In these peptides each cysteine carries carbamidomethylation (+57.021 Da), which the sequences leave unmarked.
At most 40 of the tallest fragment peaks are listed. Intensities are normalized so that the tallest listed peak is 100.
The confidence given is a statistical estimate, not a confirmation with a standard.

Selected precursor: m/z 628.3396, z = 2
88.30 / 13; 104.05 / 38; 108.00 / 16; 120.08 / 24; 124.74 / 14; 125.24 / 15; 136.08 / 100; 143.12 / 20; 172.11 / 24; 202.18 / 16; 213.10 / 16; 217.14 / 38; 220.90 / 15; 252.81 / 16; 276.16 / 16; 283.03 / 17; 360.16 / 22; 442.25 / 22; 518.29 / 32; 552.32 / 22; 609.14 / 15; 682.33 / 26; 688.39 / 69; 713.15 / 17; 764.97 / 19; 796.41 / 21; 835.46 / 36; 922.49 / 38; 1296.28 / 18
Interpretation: GLYSFGLLETR
Certainty: near certain
PTMs: none
Elemental formula: C58H90N14O17
Precursor mass error: +3.0 ppm
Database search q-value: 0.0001
Taxon: Sparus aurata
Annotation: imm. Y at 136.08, y6 at 688.39, y8 at 922.49, y7 at 835.46, y4 at 518.29, imm. F at 120.08, a2 at 143.12, y2 at 276.16

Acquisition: Source organism: Sparus aurata. Liver proteins extracted in urea/thiourea/CHAPS, cleaned up, SP3 digestion with Trypsin/LysC; 500 ng peptides on nanoLC (50 cm C18 EASY-Spray) coupled to Q Exactive, positive-mode DDA top-10 HCD, label-free. Sample details: material: liver; trial: net handling; time: 45 days. Protease: trypsin. MS instrument: Q Exactive.